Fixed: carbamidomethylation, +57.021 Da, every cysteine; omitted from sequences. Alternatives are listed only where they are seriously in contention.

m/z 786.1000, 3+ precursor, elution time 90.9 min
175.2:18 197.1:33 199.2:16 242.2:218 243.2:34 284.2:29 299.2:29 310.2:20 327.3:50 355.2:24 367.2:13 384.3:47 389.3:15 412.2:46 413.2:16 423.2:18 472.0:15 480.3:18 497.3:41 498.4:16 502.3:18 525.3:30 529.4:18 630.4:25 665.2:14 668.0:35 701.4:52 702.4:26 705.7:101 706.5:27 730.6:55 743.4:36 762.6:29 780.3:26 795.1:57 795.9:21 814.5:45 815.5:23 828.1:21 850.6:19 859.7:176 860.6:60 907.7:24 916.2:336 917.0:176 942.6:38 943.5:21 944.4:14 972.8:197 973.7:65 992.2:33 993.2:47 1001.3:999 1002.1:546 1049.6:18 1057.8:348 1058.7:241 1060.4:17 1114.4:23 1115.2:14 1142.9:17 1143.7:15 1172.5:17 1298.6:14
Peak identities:
502.3 → y4
630.4 → y5 +Q
701.4 → y6 +A
814.5 → y7 +L
942.6 → y8 +K
859.7 → y14++
916.2 → y15++ +L
972.8 → y16++ +L
1001.3 → y17++ +G
705.7 → y18+++ +L
242.2 → b3 +AGL
355.2 → b4 +L
412.2 → b5 +G
525.3 → b6 +L
907.7 → y15-H2O++
327.3 → a4
497.3 → a6
1057.8 → y18++ or y9
413.2 → b5 M+1
702.4 → y6 M+1
815.5 → y7 M+1
943.5 → y8 M+1
Rank 1: AGLLGLLEEMR(cit)DDKLAQLITR [possible]; alternatively AGLLGLLEEMRDDKLAQLITR at M+1 [unlikely]
A deamidated peptide is hard to tell from a heavier isotope of the unmodified one.

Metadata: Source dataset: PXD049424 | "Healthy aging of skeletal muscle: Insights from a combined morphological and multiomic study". The material is from Homo sapiens. Experimental condition: material: skeletal muscle biopsy; clinical group: healthy (no neuromuscular disorder); extract: whole tissue protein lysate, tryptic digest. Protease: trypsin. For these measurements the instrument was Orbitrap Fusion Lumos and fragmentation was done by HCD. MS2 resolution: low (0.5 m/z tolerance).